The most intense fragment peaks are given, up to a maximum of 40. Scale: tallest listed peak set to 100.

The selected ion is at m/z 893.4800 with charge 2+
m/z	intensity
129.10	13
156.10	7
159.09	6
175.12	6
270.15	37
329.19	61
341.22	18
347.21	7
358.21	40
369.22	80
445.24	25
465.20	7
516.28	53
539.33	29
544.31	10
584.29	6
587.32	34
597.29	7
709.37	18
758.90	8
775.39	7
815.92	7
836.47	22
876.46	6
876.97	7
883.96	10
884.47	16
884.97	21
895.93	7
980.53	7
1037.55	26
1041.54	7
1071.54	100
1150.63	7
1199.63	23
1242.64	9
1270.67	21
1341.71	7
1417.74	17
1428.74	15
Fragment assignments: y3 at 358.21, y4 at 445.24, y5 at 544.31, y10 at 1071.54, y11 at 1199.63, y12 at 1270.67, y13 at 1417.74, y13(2+) at 709.37, y14(2+) at 758.90, y15(2+) at 815.92, b1 at 156.10, b2 at 270.15, b3 at 369.22, b4 at 516.28, b5 at 587.32, b11 at 1242.64, b12 at 1341.71, b13 at 1428.74, y1-H2O at 129.10, a3 at 341.22, parent-H2O(2+) at 884.47, parent-NH3(2+) at 884.97, int(FAK) at 347.21
Match: [Acetyl]-LNVFAKPEATEVSPNK
Estimated probability: 99%
Modifications: acetylation on the N-terminus
Calculated monoisotopic mass: 1784.9309 Da
Intensity explained: 72%
From protein: Basal cell adhesion molecule (BCAM, P50895)
Residues: 141-156
Observed mass: 1784.945 Da
Order not fixed by the main ion series: P7-E11, P14-K16

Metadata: The material is from Homo sapiens. Digested with trypsin. The experiment used HCD for fragmentation.